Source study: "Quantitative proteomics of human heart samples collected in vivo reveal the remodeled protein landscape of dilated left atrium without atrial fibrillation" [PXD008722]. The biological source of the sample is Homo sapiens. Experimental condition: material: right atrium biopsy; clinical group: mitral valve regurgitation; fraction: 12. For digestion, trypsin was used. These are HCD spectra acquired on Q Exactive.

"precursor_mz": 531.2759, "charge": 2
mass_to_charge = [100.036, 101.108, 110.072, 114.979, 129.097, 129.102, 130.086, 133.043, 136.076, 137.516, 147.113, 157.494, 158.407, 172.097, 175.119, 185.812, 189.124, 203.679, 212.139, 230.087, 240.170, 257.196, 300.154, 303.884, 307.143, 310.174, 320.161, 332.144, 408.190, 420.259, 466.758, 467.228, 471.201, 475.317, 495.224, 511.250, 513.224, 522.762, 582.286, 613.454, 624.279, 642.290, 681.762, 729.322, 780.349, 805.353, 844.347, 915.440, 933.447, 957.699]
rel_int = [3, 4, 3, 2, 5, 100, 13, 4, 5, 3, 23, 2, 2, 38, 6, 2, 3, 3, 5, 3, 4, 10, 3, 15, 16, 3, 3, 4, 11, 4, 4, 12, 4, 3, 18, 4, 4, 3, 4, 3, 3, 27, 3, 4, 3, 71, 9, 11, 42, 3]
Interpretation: KKYFSTC[Carbamidomethyl]K
ID confidence: 99%
Next best: none
Formula: C48H76N12O13S | Calculated monoisotopic mass: 1060.5376 Da | Error: -0.3 ppm | Intensity explained: 71% | Backbone bonds with an ion: 7 of 7 | From protein: Periostin (POSTN, Q15063) | Location: 54-61
Interpreted peaks:
147.113,y1
307.143,y2
408.190,y3
495.224,y4
642.290,y5
805.353,y6
933.447,y7
467.228,y7(2+)
257.196,b2
420.259,b3
915.440,b7
129.102,y1-H2O
130.086,y1-NH3
624.279,y5-H2O
240.170,b2-NH3
101.108,a1
522.762,parent-NH3(2+)
133.043,imm. C(cam)
136.076,imm. Y